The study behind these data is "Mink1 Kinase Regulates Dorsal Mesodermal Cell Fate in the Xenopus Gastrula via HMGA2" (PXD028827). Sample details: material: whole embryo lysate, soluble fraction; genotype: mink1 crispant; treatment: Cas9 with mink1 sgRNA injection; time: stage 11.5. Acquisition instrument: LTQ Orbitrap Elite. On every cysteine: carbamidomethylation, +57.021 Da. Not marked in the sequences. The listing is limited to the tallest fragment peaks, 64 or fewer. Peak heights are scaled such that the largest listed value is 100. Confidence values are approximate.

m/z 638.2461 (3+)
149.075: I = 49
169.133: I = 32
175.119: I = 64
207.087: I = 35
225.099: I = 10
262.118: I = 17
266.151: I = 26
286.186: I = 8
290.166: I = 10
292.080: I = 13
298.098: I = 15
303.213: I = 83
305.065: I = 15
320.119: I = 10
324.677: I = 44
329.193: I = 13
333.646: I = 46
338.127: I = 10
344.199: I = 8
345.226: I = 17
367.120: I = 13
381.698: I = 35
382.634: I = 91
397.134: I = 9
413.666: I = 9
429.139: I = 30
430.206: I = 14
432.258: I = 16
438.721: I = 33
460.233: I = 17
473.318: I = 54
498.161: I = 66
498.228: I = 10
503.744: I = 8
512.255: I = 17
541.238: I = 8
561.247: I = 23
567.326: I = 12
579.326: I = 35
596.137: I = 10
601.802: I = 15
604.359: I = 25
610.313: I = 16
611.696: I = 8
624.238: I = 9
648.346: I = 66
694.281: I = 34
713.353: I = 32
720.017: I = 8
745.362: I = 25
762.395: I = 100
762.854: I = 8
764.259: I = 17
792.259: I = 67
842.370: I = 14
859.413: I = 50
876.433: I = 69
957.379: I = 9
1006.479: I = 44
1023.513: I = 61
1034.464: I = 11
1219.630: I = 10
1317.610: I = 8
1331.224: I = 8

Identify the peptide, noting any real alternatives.
MCHS(ph)PVFNNS(ph)FEKR
Confidence in the match: very strong, 99%

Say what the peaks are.
y6-H3PO4 at 762.395 | y2 at 303.213 | y7-H3PO4 at 876.433 | b6 at 792.259 | y5-H3PO4 at 648.346 | b4-H3PO4 at 498.161 | y1 at 175.119 | y8-H3PO4 at 1023.513 | y5-H3PO4++ at 324.677 | y6-H3PO4++ at 381.698 | y4 at 579.326 | b6-H3PO4 at 694.281 | y7-H3PO4++ at 438.721 | b3 at 429.139 | y8++ at 561.247 | a6 at 764.259 | FN internal at 262.118 | y8-H3PO4++ at 512.255 | y3 at 432.258 | y10-H3PO4++ at 610.313 | CH internal at 298.098 | HS(ph) internal at 305.065 | y6-H2O at 842.370 | b2 at 292.080 | b4 at 596.137 | y4++ at 290.166 | y10-H3PO4 at 1219.630 | y7-NH3 at 957.379 | PVF internal at 344.199 | y10 at 1317.610 | y2-NH3 at 286.186

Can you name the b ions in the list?
b2, b3, b4 and b6.

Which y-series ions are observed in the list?
y1, y2, y3, y4, y8 and y10.